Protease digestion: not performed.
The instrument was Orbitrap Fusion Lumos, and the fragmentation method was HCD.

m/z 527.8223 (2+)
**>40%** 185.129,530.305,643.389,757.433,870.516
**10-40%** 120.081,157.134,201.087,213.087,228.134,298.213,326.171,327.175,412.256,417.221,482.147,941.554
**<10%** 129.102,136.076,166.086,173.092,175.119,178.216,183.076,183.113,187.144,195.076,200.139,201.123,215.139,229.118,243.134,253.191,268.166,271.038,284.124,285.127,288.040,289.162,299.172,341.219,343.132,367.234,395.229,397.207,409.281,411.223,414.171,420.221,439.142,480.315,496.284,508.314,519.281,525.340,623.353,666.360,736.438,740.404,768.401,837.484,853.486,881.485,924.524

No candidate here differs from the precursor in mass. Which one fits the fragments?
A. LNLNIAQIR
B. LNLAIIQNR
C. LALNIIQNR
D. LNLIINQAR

Option C, LALNIIQNR. Matched b and y ions by option: 4 for A, 10 for B, 12 for C and 4 for D.

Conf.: almost certain, 99%
Interpreted peaks: 757.43 y6, 530.31 y4, 870.52 y7, 643.39 y5, 185.13 b2, 417.22 y3, 157.13 a2, 228.13 int LN, 941.55 y8, 412.26 b4, 298.21 b3, 200.14 int LN-CO, 299.17 int ALN, 289.16 y2, 341.22 int LNI, 853.49 y7-NH3, 395.23 b4-NH3, 525.34 b5, 175.12 y1, 740.40 y6-NH3, 924.52 y8-NH3, 508.31 b5-NH3